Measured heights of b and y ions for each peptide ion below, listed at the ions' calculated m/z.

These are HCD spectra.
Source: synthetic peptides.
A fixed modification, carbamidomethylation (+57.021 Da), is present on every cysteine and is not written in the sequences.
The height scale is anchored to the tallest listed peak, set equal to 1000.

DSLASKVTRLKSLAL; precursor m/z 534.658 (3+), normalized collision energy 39
1215.778;35 [y11]
1128.746;55 [y10]
1000.651;262 [y9]
958.532;28 [b9]
901.583;241 [y8]
800.535;37 [y7]
735.936;47 [b14²⁺]
700.453;175 [y13²⁺]
643.911;525 [y12²⁺]
608.393;349 [y11²⁺]
600.359;102 [b11²⁺]
564.877;308 [y10²⁺]
531.350;46 [y5]
500.829;45 [y9²⁺]
479.769;53 [b9²⁺]
451.295;25 [y8²⁺]
403.255;31 [y4]
387.187;120 [b4]
316.223;30 [y3]
316.150;260 [b3]
203.139;660 [y2]
203.066;697 [b2]
132.102;1000 [y1]

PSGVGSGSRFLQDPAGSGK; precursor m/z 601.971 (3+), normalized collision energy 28
1288.628;13 [b13]
853.926;1000 [y18²⁺]
829.400;26 [b18²⁺]
810.410;754 [y17²⁺]
781.900;136 [y16²⁺]
759.363;40 [y8]
732.365;837 [y15²⁺]
728.863;22 [b15²⁺]
703.855;120 [y14²⁺]
660.339;87 [y13²⁺]
644.818;333 [b13²⁺]
631.305;48 [y7]
587.304;47 [b12²⁺]
523.275;37 [b11²⁺]
516.278;580 [y6]
485.235;12 [b6]
466.733;14 [b10²⁺]
398.203;18 [b5]
393.199;15 [b9²⁺]
380.185;13 [y8²⁺]
348.188;55 [y4]
341.182;202 [b4]
291.166;32 [y3]
242.114;187 [b3]
204.134;70 [y2]
185.092;292 [b2]
147.113;42 [y1]

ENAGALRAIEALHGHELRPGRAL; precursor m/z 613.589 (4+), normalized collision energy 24
1209.659;39 [b12]
1096.575;42 [b11]
835.424;189 [b16²⁺]
783.411;38 [b8]
778.426;212 [y14²⁺]
774.768;169 [y22³⁺]
736.754;1000 [y21³⁺]
713.905;139 [y13²⁺]
713.075;674 [y20³⁺]
694.068;91 [y19³⁺]
678.386;107 [y12²⁺]
673.862;101 [b13²⁺]
670.389;163 [y18³⁺]
647.013;40 [b18³⁺]
632.694;56 [y17³⁺]
621.844;636 [y11²⁺]
605.333;275 [b12²⁺]
594.980;39 [b17³⁺]
556.981;23 [y15³⁺]
553.315;415 [y10²⁺]
548.791;105 [b11²⁺]
524.804;25 [y9²⁺]
519.287;53 [y14³⁺]
476.272;203 [y13³⁺]
452.593;87 [y12³⁺]
414.899;219 [y11³⁺]
391.753;615 [y7²⁺]
315.130;71 [b3]
244.093;184 [b2]
203.139;26 [y2]
132.102;133 [y1]